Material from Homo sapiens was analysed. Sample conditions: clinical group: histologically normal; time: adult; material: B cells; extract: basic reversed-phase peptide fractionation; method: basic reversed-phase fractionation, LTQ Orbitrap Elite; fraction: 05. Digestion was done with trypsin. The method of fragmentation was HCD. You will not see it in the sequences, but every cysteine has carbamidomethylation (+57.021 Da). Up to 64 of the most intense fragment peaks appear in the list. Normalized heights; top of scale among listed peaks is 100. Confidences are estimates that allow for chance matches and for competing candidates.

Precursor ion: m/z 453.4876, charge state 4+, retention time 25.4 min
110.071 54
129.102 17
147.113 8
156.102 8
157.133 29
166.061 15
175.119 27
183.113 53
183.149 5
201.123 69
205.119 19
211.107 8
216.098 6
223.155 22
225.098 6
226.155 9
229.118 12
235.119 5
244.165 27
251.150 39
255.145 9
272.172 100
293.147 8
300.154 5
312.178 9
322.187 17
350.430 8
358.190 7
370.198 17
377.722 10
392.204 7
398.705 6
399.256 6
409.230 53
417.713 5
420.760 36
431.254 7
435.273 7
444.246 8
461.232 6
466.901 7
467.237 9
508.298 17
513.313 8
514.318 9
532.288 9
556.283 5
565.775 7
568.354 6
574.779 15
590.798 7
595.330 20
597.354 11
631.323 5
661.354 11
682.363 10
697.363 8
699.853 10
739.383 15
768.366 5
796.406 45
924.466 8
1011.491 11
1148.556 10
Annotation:
mz,ion
175.12,y1 +R
272.17,y2 +P
409.23,y3 +H
205.12,y3 2+
508.30,y4 +V
595.33,y5 +S
682.36,y6 +S
739.38,y7 +G
370.20,y7 2+
796.41,y8 +G
398.71,y8 2+
924.47,y9 +Q
1011.49,y10 +S
1148.56,y11 +H
574.78,y11 2+
631.32,y12 2+ +L
699.85,y13 2+ +H
466.90,y13 3+
229.12,b2 +EV
300.15,b3 +A
358.19,b10 3+
255.15,y2-NH3
392.20,y3-NH3
565.78,y11-H2O 2+
211.11,b2-H2O
532.29,b5-H2O
556.28,b11-H2O 2+
201.12,a2
216.10,internal-SQ
223.16,internal-IH-CO
225.10,internal-HS
235.12,internal-HP
251.15,internal-IH
322.19,internal-AIH
435.27,internal-AIHL
110.07,imm. H
467.24,y13 3+ isotope
Top hit: EVAIHLHSQGGSSVHPR (firm)
Modified residues: none
Formula: C77H123N27O24
Calculated monoisotopic mass: 1809.9234 Da
Mass error: -1.2 ppm
Share of listed intensity explained: 67%
Protein: Complement receptor type 1 (CR1, P17927)
Position in protein: 2010-2026
Protein's organism: Homo sapiens